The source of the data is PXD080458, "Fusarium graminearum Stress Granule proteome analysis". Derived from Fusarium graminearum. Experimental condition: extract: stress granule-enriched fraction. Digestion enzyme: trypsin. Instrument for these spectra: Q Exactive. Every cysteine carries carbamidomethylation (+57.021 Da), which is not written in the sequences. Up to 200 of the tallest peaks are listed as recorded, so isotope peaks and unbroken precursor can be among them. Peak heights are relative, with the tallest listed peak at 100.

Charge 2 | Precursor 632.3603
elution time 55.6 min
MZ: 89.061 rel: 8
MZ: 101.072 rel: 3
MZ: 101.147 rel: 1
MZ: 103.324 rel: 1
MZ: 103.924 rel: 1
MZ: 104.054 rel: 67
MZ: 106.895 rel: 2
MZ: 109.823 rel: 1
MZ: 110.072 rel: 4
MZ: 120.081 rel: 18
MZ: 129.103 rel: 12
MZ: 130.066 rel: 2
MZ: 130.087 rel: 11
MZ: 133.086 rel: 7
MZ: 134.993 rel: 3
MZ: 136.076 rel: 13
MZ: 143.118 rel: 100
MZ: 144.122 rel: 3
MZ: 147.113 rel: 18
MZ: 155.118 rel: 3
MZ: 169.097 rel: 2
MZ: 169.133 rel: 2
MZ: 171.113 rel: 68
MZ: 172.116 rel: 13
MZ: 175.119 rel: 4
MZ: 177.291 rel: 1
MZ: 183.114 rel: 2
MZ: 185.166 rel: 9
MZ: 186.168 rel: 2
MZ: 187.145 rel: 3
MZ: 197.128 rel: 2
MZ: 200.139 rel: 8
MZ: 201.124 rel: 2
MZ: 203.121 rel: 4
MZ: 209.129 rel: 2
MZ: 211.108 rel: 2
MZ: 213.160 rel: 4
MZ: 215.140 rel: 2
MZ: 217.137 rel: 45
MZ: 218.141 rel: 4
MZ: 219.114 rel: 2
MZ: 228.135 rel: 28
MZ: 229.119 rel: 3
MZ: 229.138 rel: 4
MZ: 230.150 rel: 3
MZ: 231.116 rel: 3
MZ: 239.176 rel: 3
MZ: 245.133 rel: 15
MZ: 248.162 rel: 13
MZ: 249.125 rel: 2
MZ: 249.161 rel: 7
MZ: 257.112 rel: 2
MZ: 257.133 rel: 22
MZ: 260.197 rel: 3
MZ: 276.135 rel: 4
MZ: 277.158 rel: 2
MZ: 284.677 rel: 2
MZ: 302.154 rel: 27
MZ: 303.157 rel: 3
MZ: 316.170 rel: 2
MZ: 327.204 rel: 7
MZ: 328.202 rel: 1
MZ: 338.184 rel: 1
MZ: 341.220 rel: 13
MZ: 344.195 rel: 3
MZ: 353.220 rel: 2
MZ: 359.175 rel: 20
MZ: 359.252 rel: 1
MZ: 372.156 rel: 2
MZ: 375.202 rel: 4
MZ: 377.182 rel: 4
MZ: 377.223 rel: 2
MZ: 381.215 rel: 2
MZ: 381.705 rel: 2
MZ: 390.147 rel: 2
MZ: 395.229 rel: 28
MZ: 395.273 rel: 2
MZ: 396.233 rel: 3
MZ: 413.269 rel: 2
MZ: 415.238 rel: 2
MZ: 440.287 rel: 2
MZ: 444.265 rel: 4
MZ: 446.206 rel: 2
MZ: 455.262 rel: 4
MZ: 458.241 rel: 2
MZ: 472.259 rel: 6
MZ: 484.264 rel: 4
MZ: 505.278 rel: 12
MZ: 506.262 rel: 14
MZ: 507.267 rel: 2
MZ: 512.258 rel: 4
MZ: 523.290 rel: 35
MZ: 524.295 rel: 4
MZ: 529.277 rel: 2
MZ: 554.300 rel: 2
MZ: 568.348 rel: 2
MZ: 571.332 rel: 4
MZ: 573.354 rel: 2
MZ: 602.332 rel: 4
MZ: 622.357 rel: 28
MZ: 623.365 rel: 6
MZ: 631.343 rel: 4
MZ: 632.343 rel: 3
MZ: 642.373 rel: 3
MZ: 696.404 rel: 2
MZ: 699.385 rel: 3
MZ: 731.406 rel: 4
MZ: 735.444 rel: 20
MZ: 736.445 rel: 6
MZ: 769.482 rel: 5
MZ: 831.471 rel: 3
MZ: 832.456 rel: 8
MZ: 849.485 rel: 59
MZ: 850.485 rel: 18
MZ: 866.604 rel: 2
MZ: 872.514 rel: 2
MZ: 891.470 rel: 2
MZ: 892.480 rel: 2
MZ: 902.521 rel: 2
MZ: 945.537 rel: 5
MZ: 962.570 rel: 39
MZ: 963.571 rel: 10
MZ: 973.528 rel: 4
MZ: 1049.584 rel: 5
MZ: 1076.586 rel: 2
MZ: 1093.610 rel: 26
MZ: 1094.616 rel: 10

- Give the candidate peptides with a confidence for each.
  AVMLNLVQFTK (0.99)

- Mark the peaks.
  147.113  y1 +K
248.162  y2 +T
395.229  y3 +F
523.290  y4 +Q
622.357  y5 +V
735.444  y6 +L
849.485  y7 +N
962.570  y8 +L
1093.610  y9 +M
171.113  b2 +AV
302.154  b3 +M
415.238  b4 +L
529.277  b5 +N
129.103  y1-H2O
130.087  y1-NH3
230.150  y2-H2O
377.223  y3-H2O
505.278  y4-H2O
506.262  y4-NH3
831.471  y7-H2O
832.456  y7-NH3
945.537  y8-NH3
1076.586  y9-NH3
512.258  b5-NH3
143.118  a2
185.166  internal LV-CO
200.139  internal LN-CO
203.121  internal VM-CO
213.160  internal LV
217.137  internal ML-CO
228.135  internal LN
231.116  internal VM
245.133  internal ML
249.125  internal FT
276.135  internal QF
327.204  internal NLV
341.220  internal LNL
359.175  internal MLN
375.202  internal VQF
377.182  internal QFT
440.287  internal LNLV
455.262  internal NLVQ
458.241  internal VMLN
472.259  internal MLNL
101.072  Q immonium
104.054  M immonium
120.081  F immonium
144.122  a2 13C
172.116  b2 13C
186.168  internal LV-CO 13C
218.141  internal ML-CO 13C
229.138  internal LN 13C
303.157  b3 13C
396.233  y3 13C
507.267  y4-NH3 13C
524.295  y4 13C
623.365  y5 13C
736.445  y6 13C
850.485  y7 13C
963.571  y8 13C
1094.616  y9 13C

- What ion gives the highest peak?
  The identity of the m/z 143.118 peak is a2: the first 2 residues (AV), charge 1+, minus CO.

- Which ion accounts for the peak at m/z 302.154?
  At m/z 302.154 the ion is b3, which denotes the first 3 residues (AVM), charge 1+.